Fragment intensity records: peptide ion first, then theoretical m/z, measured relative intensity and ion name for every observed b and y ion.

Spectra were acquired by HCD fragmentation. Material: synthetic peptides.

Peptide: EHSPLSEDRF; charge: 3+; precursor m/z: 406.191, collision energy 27
166.086 11 y1
226.100 1 b4^2
267.109 13 b2
322.187 11 y2
326.158 1 b6^2
327.148 5 y5^2
354.141 14 b3
437.214 41 y3
451.194 16 b4
564.278 16 b5
566.257 41 y4
651.310 1 b6
653.289 100 y5
766.373 1 y6

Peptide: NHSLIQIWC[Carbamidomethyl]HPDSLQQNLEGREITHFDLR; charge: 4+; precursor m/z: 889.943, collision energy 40
175.119 33 y1
252.109 43 b2
288.203 100 y2
339.141 14 b3
452.225 6 b4
550.298 4 y4
565.309 6 b5
622.331 6 y10^2
687.357 6 y5
693.368 6 b6
788.405 4 y6
806.452 5 b7
957.472 4 b24^3
1028.532 8 y17^2
1102.554 4 y27^3
1134.572 23 y19^2

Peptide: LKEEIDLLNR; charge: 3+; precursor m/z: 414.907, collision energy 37
175.119 54 y1
201.627 2 y3^2
242.186 15 b2
250.639 1 b4^2
258.169 1 y4^2
289.162 65 y2
307.181 1 b5^2
371.229 13 b3
402.246 100 y3
500.271 14 b4
501.267 4 y8^2
515.330 46 y4
613.356 6 b5
630.357 30 y5
728.383 7 b6
743.441 2 y6
841.467 1 b7
872.484 1 y7
1001.526 2 y8

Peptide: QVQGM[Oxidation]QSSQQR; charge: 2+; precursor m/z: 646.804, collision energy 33
175.119 63 y1
228.134 51 b2
303.178 23 y2
356.193 17 b3
431.236 23 y3
518.268 58 y4
605.300 100 y5
733.359 78 y6
880.394 17 y7
937.416 100 y8
1065.474 65 y9